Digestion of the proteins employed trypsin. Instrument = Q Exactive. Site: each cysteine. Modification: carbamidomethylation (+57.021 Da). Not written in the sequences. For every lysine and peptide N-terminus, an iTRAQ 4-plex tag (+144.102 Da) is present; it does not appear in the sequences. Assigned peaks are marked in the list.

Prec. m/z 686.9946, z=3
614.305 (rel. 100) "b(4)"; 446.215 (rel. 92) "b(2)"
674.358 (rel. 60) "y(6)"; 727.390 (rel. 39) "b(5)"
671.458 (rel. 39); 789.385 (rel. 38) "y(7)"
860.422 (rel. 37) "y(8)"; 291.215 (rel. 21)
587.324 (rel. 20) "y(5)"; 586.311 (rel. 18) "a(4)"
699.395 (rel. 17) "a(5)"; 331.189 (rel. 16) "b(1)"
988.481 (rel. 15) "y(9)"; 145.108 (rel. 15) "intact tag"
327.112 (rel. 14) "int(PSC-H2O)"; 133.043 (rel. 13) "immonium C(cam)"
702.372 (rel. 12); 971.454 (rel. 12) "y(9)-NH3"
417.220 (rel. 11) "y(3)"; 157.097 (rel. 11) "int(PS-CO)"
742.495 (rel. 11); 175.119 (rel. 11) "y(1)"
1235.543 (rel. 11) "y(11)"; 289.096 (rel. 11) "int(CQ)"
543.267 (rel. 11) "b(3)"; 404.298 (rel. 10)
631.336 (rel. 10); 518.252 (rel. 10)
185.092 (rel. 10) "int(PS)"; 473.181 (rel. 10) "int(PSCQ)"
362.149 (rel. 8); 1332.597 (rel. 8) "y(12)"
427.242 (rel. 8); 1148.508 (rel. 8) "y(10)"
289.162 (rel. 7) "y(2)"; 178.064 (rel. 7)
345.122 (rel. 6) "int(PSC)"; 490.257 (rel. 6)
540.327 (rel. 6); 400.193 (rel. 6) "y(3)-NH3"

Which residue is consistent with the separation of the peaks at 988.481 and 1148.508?
The two peaks differ by 160.027; this matches cysteine (C) with carbamidomethylation, residue mass 160.031.

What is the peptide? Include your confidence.
WDPAIPSCQADSGLQNR [99%]

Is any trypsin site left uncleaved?
Missed sites: 0.

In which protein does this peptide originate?
Zona pellucida sperm-binding protein 3 receptor (Zp3r, Q60736), residues 404 to 420.

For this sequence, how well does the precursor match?
The calculated m/z comes out at 686.9976, for an error of -4.4 ppm.